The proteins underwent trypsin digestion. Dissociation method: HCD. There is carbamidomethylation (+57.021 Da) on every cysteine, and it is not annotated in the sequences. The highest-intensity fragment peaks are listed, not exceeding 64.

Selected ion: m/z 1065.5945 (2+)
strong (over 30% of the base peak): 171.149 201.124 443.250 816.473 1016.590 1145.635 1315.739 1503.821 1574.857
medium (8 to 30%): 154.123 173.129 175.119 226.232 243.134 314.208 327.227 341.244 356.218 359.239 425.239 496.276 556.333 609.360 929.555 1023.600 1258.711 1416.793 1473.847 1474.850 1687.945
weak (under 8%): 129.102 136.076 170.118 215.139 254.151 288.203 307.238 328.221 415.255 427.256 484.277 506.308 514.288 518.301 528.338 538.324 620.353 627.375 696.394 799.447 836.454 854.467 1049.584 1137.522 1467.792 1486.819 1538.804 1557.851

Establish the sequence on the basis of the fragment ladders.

Precursor m/z 1065.5945 at 2+ works out to 2129.174 Da neutral mass.

y series, C-terminal end first, starting from the mass of water plus a proton (19.018):
y1 175.119: +156.101 = R
y2 288.203: +113.084 = L/I
y3 359.239: +71.036 = A
y4 506.308: +147.069 = F
y5 620.353: +114.045 = N
y7 816.473: +196.120 = a gap that may be P + V (this step gives no order)
y8 929.555: +113.082 = L/I
y9 1016.590: +87.035 = S
y10 1145.635: +129.045 = E
y11 1258.711: +113.076 = L/I
y12 1315.739: +57.028 = G
y13 1416.793: +101.054 = T
y14 1503.821: +87.028 = S
y15 1574.857: +71.036 = A
y16 1687.945: +113.088 = L/I
Mass difference, last y ion to MH+: 442.24 = unidentified residues

b-ion series, N-terminus onward, starting at 1.007 (a proton):
b2 201.124: +200.117 = a gap that may be L/I + S, or T + V (this step gives no order)
b3 314.208: +113.084 = L/I
b4 443.250: +129.042 = E
b5 556.333: +113.083 = L/I
b6 627.375: +71.042 = A

Combined: (200.117 Da)LELASTGLESL(196.120 Da)NFALR. These steps give only the mass of each gap. L = Leu or Ile.

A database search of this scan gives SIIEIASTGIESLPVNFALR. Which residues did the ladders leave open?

Gap 200.117 -> SI (200.116)
Gap 196.120 -> PV (196.121)
Calculated mass 2129.173 Da; observed 2129.174 Da.

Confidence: almost certain
Annotated peaks: a2 = 173.129, y1 = 175.119, b2 = 201.124, int IE-CO = 215.139, int IE = 243.134, y2 = 288.203, b3 = 314.208, int IIE = 356.218, y3 = 359.239, a4 = 415.255, b4-H2O = 425.239, int IEIA = 427.256, b4 = 443.250, y4 = 506.308, a5 = 528.338, b5-H2O = 538.324, b5 = 556.333, b6-H2O = 609.360, y5 = 620.353, b6 = 627.375, b7-H2O = 696.394, y7-NH3 = 799.447, y7 = 816.473, b9-H2O = 854.467, y8 = 929.555, y9 = 1016.590, y10 = 1145.635, y11 = 1258.711, y12 = 1315.739, y13 = 1416.793, y14 = 1503.821, y15 = 1574.857, y16 = 1687.945